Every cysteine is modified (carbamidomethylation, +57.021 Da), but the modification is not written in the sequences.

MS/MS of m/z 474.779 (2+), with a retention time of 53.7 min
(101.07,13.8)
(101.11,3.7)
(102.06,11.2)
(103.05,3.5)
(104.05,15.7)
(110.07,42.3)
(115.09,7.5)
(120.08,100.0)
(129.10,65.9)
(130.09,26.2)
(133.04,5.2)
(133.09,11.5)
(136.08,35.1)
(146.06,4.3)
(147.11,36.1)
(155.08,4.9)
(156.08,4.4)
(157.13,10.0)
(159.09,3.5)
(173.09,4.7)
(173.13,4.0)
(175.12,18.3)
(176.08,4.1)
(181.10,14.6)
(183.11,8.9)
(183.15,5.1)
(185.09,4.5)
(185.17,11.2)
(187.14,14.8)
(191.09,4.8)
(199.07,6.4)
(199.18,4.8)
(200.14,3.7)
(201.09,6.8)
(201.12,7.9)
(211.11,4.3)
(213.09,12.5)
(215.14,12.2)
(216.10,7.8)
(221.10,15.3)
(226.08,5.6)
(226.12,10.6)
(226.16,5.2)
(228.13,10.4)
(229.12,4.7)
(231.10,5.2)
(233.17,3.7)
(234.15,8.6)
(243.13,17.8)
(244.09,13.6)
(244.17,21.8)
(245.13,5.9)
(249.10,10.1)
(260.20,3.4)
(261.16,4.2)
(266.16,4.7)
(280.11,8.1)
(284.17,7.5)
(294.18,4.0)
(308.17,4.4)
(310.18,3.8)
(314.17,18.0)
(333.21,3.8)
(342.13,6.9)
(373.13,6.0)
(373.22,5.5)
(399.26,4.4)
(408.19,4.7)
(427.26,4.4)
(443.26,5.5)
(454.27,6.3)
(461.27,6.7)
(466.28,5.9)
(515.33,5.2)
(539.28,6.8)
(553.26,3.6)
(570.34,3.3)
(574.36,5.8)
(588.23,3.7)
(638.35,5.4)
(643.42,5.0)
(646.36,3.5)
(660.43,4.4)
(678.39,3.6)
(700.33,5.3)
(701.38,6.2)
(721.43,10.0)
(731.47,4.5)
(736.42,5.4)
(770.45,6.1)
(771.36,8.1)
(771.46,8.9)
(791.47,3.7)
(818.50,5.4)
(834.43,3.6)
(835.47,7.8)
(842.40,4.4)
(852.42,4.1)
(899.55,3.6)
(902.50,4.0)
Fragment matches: 147.11 y1, 234.15 y2, 333.21 y3, 461.27 y4, 574.36 y5, 721.43 y6, 835.47 y7, 228.13 b2, 129.10 y1-H2O, 130.09 y1-NH3, 443.26 y4-H2O, 211.11 b2-NH3, 200.14 a2, 101.07 imm Q, 101.11 imm K, 120.08 imm F
First choice: LNFIQVSK
Assignment confidence: near certain
Calculated mass: 947.5440 Da | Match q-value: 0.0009 | Taxon: Homo sapiens | Measured neutral mass: 947.543 Da | Order not fixed by the main ion series: none

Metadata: Sample: Homo sapiens. Experimental condition: strain: HEK293; material: immunoprecipitated MAVS protein gel band; genotype: MAVS overexpression (plasmid transfection); time: 24 h after transfection; extract: MAVS immunoprecipitation, in-gel trypsin digest. Digestion enzyme: trypsin. Fragmentation: HCD; instrument: Orbitrap Exploris 480.